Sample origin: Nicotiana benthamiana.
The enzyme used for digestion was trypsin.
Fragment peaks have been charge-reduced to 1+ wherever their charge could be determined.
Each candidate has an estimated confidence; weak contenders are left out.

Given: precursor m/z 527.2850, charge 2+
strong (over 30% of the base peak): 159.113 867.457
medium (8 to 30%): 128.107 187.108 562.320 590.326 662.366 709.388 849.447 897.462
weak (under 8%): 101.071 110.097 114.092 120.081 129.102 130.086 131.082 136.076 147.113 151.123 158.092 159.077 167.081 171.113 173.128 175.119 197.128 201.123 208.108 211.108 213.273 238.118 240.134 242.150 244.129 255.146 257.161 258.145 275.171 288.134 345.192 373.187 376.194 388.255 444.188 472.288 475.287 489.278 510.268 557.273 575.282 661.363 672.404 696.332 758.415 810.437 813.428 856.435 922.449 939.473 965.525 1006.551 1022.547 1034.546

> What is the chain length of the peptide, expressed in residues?
10 residues long.

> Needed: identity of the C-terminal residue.
Lysine, symbol K.

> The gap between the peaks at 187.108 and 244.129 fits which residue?
Spacing 57.021 -> glycine (G), residue mass 57.021.

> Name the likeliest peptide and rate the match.
1. SVGTFSSLQK (90%)

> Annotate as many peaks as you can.
  159.113 a2+
  867.457 y8+
  187.108 b2+
  849.447 y8-H2O+
  709.388 y6+
  562.320 y5+
  129.102 y1-H2O+
  275.171 y2+
  258.145 y2-NH3+
  120.081 Imm-F
  147.113 y1+
  475.287 y4+
  388.255 y3+
  810.437 y7+
  257.161 y2-H2O+
  244.129 b3+
  130.086 y1-NH3+
  159.077 internal GT
  201.123 internal SL
  173.128 internal SL-CO
  101.071 Imm-Q
  131.082 internal GT-CO
  242.150 internal LQ